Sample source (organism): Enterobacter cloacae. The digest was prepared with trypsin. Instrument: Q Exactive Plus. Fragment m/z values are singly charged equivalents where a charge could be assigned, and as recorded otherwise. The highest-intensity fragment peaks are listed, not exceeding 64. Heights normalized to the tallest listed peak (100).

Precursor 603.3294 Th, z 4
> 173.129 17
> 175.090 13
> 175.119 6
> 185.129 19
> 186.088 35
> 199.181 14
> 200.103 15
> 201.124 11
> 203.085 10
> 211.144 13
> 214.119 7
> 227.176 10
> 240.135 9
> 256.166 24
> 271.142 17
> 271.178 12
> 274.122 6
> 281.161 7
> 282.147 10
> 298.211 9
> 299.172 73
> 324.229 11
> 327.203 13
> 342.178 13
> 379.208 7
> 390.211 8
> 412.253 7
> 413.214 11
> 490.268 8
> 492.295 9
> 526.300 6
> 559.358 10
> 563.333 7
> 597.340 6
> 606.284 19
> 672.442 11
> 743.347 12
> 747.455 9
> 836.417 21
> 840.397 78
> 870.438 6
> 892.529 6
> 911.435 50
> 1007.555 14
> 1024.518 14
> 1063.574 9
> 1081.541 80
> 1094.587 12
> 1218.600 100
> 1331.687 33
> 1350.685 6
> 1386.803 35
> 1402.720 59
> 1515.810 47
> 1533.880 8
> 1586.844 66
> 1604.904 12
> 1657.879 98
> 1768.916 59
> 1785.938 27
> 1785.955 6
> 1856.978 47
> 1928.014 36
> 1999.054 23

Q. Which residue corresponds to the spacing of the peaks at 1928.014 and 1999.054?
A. Difference 71.040, in line with alanine (A) (residue mass 71.037).

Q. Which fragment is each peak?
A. 175.119 [y1 +R], 390.211 [y4 +GAS], 606.284 [y6 +SE], 743.347 [y7 +H], 840.397 [y8 +P], 911.435 [y9 +A], 1024.518 [y10 +I], 342.178 [y10 3+], 1081.541 [y11 +G], 1218.600 [y12 +H], 1331.687 [y13 +L], 1402.720 [y14 +A], 1515.810 [y15 +I], 1586.844 [y16 +A], 1657.879 [y17 +A], 1785.938 [y18 +Q], 1856.978 [y19 +A], 1928.014 [y20 +A], 1999.054 [y21 +A], 186.088 [b2 +NA], 299.172 [b3 +L], 412.253 [b4 +L], 1768.916 [y18-NH3], 281.161 [b3-H2O], 282.147 [b3-NH3], 271.178 [a3], 185.129 [internal-AL], 199.181 [internal-LL-CO], 200.103 [internal-AQ], 214.119 [internal-AAA], 227.176 [internal-LL], 256.166 [internal-LAA], 271.142 [internal-AAQ], 298.211 [internal-ALL], 327.203 [internal-LAAA], 379.208 [internal-ALHG]

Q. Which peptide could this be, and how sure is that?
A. NALLAAAQAAIALHGIAPHSEGASR
Certainty: near certain, 99%

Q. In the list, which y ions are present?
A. y1, y4, y6, y7, y8, y9, y10, y11, y12, y13, y14, y15, y16, y17, y18, y19, y20 and y21.

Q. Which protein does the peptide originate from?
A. M20 family metallo-hydrolase (HWQ14_17545, A0A7H8UIL7), residues 251 to 275; it is shared, with other genes numbering 1.

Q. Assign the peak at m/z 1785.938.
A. Ion: y18. m/z: 1785.938. Corresponds to the last 18 residues (QAAIALHGIAPHSEGASR), charge 1+.

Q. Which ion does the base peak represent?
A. That's y12 at m/z 1218.600, in other words the last 12 residues (HGIAPHSEGASR), charge 1+.